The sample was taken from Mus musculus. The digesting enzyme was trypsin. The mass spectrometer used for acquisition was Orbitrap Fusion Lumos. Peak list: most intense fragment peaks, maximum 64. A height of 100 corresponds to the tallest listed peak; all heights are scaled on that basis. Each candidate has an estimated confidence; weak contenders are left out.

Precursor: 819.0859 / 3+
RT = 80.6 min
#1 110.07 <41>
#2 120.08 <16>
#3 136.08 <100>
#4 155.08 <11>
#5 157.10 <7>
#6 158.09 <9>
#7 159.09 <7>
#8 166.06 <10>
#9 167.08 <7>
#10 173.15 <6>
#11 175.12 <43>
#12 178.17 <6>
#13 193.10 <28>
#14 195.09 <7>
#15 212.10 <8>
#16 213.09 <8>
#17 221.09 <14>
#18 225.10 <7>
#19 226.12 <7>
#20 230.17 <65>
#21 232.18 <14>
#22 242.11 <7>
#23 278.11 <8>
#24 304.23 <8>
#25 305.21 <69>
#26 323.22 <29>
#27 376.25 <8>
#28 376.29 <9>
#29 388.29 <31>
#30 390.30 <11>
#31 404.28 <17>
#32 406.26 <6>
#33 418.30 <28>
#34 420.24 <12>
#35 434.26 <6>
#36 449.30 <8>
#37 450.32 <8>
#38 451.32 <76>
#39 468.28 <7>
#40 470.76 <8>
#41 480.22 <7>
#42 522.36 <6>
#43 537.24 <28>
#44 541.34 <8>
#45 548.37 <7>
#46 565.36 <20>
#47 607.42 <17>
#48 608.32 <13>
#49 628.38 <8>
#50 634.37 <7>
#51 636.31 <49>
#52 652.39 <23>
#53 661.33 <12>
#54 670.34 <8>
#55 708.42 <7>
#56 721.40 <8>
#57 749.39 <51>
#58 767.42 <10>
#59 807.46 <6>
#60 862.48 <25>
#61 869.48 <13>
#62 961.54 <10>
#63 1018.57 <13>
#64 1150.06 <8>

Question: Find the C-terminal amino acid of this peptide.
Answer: K, lysine.

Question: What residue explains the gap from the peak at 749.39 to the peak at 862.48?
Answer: The step is 113.09; leucine or isoleucine (L/I) has residue mass 113.08 and matches it.

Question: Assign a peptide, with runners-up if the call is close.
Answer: NLDHGVLLVGYGYEGTDSNK[+304.2071]
Confidence in the match: near certain, 99%

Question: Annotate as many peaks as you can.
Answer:
ion	m/z
y1 +K[+304.2071]	451.32
y2 +N	565.36
y3 +S	652.39
y4 +D	767.42
b4	480.22
b5 +G	537.24
b6 +V	636.31
b7 +L	749.39
b8 +L	862.48
b9 +V	961.54
b10 +G	1018.57
a6	608.32
a7	721.40
internal GV	157.10
internal GY-CO	193.10
internal HG	195.09
internal GY	221.09
internal GYG	278.11
immonium H	110.07
immonium Y	136.08
cleaved tag	305.21

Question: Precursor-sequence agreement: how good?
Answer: The calculated m/z is 819.0857, so the error is +0.3 ppm.

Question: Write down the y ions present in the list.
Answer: y1, y2, y3 and y4.

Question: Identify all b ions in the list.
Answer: b4, b5, b6, b7, b8, b9 and b10.

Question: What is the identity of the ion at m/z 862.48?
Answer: Assignment for m/z 862.48: b8, i.e. the first 8 residues (NLDHGVLL), charge 1+.